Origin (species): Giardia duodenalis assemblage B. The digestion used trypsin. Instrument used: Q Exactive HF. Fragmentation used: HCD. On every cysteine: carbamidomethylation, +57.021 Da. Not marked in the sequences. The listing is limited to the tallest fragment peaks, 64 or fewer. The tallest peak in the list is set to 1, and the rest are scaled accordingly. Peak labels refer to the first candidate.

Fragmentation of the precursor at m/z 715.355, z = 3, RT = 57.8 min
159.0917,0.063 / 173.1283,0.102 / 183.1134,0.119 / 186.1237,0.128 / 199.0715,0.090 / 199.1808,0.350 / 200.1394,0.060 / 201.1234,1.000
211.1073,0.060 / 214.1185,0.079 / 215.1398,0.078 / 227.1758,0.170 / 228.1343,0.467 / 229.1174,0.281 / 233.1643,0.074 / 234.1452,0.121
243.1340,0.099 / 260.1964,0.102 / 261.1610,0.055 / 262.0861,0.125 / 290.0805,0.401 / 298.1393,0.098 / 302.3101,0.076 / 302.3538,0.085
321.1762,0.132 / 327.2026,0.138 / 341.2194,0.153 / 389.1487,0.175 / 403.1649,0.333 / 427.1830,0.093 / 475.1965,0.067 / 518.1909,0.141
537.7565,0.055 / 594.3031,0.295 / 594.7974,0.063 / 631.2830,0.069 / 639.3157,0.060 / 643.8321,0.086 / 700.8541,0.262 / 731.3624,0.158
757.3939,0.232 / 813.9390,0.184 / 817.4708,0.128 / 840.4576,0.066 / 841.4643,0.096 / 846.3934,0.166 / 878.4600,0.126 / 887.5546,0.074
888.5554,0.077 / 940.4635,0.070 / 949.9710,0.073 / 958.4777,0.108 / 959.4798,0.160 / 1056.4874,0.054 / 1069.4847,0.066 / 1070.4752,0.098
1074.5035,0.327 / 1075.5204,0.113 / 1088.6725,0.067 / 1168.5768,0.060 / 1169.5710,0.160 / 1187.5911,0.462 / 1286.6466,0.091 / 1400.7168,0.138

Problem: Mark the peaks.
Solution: 186.1237 is internal NV-CO; 199.1808 is internal LL-CO; 200.1394 is internal LN-CO; 201.1234 is a2; 211.1073 is b2-H2O; 214.1185 is internal NV; 215.1398 is internal EL-CO; 227.1758 is internal LL; 228.1343 is internal LN; 229.1174 is b2; 234.1452 is y2; 243.1340 is internal EL; 262.0861 is internal CE-CO; 290.0805 is internal CE; 321.1762 is y3; 327.2026 is internal LNV; 341.2194 is internal LLN; 389.1487 is b3; 403.1649 is internal LCE; 518.1909 is b4; 537.7565 is y10 2+; 594.3031 is y6; 639.3157 is y17 3+; 643.8321 is y12 2+; 700.8541 is y13 2+; 731.3624 is y7; 757.3939 is y14 2+; 813.9390 is y15 2+; 846.3934 is y8; 878.4600 is y16 2+; 949.9710 is y17-NH3 2+; 958.4777 is y17 2+; 959.4798 is y9; 1056.4874 is y10-H2O; 1074.5035 is y10; 1169.5710 is y11-H2O; 1187.5911 is y11; 1286.6466 is y12

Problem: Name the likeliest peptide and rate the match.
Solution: DLCELLNVLDIDHSSVSSK
Reliability: very high